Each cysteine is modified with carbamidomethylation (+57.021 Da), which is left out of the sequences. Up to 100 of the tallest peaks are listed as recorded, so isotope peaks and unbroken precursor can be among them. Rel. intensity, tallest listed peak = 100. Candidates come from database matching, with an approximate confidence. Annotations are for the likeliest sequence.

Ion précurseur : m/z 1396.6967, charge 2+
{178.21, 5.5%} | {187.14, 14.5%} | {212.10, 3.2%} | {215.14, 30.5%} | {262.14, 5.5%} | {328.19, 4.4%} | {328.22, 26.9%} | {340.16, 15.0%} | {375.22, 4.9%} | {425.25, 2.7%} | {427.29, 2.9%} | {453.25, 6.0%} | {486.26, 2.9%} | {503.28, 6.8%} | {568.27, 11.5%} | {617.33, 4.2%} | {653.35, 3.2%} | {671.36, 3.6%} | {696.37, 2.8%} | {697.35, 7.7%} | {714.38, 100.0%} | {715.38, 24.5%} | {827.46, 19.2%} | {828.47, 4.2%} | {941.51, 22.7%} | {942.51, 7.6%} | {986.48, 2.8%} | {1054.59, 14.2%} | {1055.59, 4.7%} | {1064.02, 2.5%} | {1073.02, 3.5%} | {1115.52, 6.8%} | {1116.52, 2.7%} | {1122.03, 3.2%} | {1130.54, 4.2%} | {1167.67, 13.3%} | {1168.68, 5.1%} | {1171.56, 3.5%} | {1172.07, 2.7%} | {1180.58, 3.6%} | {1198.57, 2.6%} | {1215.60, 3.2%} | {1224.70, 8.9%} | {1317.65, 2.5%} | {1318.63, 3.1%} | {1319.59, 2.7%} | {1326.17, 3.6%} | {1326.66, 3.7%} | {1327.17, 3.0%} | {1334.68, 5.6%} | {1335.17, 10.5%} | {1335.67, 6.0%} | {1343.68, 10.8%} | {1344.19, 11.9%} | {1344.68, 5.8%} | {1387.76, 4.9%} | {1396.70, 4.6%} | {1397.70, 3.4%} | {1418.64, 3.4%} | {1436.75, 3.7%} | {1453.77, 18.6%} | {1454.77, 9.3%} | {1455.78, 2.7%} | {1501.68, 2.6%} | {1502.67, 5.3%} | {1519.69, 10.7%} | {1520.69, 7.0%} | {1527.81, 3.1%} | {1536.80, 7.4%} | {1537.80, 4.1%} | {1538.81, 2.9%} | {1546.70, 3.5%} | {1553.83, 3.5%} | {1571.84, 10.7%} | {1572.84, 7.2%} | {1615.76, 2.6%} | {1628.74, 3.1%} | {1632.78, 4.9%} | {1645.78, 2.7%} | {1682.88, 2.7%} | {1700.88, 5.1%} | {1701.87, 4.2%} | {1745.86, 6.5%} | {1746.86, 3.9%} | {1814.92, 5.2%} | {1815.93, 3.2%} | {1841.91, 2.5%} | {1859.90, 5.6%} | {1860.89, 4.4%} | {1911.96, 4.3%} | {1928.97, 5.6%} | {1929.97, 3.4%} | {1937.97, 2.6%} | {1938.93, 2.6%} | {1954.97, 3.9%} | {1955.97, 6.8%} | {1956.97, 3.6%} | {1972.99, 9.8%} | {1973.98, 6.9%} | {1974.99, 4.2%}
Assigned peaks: 262.14 (y2) | 375.22 (y3) | 503.28 (y4) | 617.33 (y5) | 714.38 (y6) | 827.46 (y7) | 941.51 (y8) | 1054.59 (y9) | 1167.67 (y10) | 1224.70 (y11) | 1387.76 (y12) | 486.26 (y4-NH3) | 696.37 (y6-H2O) | 697.35 (y6-NH3) | 1571.84 (y14-CH4SO) | 1700.88 (y15-CH4SO) | 1814.92 (y16-CH4SO) | 1928.97 (y17-CH4SO) | 1396.70 (p^2) | 328.19 (int. LVD) | 340.16 (int. PNQ) | 453.25 (int. LPNQ) | 568.27 (int. PNQID) | 715.38 (y6+i) | 828.47 (y7+i) | 942.51 (y8+i) | 1055.59 (y9+i) | 1168.68 (y10+i) | 1572.84 (y14-CH4SO+i) | 1701.87 (y15-CH4SO+i) | 1815.93 (y16-CH4SO+i) | 1929.97 (y17-CH4SO+i)
Candidate peptides:
#1 (+42.01)-TLLVDESNNETM(+15.99)YGLLNLPNQIDK 0.90
Formula: C120H194N30O44S
Share of listed intensity explained: 48%

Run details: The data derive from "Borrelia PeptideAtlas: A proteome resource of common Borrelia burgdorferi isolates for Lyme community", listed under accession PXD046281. The sample comes from Borreliella burgdorferi. Experimental condition: run type: fraction series; strain: B31-5A4; extract: total proteome, high pH reversed-phase fractionation; fraction: fraction 3.